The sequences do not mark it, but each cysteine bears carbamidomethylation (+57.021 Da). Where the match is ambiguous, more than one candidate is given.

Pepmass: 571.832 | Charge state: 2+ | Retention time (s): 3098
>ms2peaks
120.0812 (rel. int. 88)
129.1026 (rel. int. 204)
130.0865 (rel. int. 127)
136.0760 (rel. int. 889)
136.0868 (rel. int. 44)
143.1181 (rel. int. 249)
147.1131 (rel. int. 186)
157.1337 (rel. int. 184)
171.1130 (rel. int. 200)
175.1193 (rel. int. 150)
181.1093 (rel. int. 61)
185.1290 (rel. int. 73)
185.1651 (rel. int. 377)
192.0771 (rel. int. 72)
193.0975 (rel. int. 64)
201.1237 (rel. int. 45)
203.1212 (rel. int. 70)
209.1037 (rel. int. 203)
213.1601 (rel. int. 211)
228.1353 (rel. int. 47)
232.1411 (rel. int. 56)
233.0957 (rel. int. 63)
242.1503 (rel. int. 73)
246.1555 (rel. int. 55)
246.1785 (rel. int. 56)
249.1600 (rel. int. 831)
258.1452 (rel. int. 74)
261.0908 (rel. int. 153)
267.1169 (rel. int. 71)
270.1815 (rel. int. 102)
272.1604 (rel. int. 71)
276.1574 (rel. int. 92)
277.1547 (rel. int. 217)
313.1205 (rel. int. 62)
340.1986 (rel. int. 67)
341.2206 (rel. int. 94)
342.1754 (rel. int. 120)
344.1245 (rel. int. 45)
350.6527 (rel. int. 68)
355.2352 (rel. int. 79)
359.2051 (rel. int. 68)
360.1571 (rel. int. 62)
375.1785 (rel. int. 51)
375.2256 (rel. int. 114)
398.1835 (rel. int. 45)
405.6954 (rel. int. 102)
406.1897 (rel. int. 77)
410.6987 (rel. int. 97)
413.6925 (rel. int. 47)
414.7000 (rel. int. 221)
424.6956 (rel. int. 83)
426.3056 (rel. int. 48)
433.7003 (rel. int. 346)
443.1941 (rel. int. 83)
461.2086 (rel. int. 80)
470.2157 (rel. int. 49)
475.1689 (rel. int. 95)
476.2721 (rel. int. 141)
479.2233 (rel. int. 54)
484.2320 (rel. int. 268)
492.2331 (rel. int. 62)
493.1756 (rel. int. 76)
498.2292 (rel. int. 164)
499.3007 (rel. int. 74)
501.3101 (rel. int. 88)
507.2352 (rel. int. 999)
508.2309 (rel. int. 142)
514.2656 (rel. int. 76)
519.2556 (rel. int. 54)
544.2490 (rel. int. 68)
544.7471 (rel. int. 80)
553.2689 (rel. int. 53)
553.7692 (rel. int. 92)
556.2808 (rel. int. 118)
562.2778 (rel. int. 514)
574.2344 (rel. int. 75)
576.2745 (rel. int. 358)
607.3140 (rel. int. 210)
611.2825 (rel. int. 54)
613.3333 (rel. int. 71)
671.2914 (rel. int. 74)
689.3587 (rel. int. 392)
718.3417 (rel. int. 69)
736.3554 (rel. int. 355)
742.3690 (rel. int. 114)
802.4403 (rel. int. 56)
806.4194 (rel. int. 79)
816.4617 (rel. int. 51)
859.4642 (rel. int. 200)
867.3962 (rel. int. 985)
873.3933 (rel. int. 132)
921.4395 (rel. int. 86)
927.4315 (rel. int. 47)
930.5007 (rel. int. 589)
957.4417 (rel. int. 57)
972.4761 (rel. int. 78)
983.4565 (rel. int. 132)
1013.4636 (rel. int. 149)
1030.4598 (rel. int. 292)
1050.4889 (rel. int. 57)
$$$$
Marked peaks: 175.1193 y1 | 232.1411 y2 | 519.2556 y5 | 576.2745 y6 | 689.3587 y7 | 802.4403 y8 | 859.4642 y9 | 930.5007 y10 | 213.1601 b2 | 341.2206 b4 | 185.1651 a2
Interpretation: LVAGILGTGEGR
Estimated confidence: 0.99
Mods: none; Explained intensity: 16%; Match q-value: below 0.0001; Precursor neutral mass: 1141.649 Da
Probably co-isolated: LYMEMTVEK, 2+, precursor 572.27. Ions: 147.1131 y1 | 276.1574 y2 | 277.1547 b2 | 375.2256 y3 | 476.2721 y4 | 607.3140 y5 | 736.3554 y6 | 867.3962 y7 | 1030.4598 y8

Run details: Sample origin: Moorella thermoacetica ATCC 39073. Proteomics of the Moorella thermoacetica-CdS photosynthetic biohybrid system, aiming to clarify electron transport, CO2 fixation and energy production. Experimental condition: strain: ATCC 39073. The enzyme used for digestion was trypsin. Which instrument and fragmentation? Orbitrap Fusion Lumos and HCD.